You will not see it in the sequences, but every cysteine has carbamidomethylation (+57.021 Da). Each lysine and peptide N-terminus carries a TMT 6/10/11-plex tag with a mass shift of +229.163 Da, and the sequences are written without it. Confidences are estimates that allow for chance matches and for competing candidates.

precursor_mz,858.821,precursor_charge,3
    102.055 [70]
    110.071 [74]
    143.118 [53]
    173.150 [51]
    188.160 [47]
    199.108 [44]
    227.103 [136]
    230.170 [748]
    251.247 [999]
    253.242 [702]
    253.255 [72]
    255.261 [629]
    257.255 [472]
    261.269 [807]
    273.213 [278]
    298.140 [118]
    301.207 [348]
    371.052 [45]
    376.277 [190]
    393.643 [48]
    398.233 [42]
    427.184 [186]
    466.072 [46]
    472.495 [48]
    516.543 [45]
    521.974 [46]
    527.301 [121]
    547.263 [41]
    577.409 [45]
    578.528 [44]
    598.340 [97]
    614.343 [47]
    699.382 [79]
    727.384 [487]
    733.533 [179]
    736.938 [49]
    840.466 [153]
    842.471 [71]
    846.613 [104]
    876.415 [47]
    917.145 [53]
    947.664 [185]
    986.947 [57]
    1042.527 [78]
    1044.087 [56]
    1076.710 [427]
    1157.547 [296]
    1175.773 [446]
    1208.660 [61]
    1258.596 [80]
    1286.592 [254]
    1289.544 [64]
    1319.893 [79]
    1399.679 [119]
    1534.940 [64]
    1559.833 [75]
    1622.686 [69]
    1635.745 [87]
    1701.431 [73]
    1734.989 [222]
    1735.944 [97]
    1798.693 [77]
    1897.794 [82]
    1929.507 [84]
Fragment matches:
y1: 376.277
y2: 733.533
y3: 846.613
y4: 947.664
y5: 1076.710
y6: 1175.773
y11: 1734.989
b1: 301.207
b3: 527.301
b4: 598.340
b5: 727.384
b6: 840.466
b8: 1042.527
b9: 1157.547
b10: 1286.592
b11: 1399.679
a1: 273.213
a5: 699.382
a10: 1258.596
int(PEA): 298.140
int(PEAE): 427.184
Imm-E: 102.055
cleaved tag: 230.170
Putative peptide: APEAEISDDELVETLKK - 0.99
Modified residues: only the fixed ones
Molecular formula: C105[13C]12H195N22[15N]3O38
Theoretical neutral mass: 2573.4408 Da
Matched intensity: 47%
Bonds covered: 14 of 16
Protein's organism: Mytilus galloprovincialis
Measured neutral mass: 2573.441 Da

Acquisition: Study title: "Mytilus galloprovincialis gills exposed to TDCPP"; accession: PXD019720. The sample material stems from Mytilus galloprovincialis. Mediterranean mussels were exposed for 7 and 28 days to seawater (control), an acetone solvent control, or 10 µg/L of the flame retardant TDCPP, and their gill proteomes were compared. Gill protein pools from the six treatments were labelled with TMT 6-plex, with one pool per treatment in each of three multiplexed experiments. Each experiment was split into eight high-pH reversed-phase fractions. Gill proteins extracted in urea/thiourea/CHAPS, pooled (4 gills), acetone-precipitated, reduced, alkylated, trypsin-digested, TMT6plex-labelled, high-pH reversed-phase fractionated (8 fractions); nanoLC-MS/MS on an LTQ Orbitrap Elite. The sample: run type: fraction series; material: gills; mixed conditions: control, solvent control (acetone) and TDCPP 10 µg/L at 7 and 28 days; extract: high pH reversed-phase peptide fraction; fraction: fraction 3. The protein sample was treated with trypsin for digestion. The instrument was LTQ Orbitrap Elite.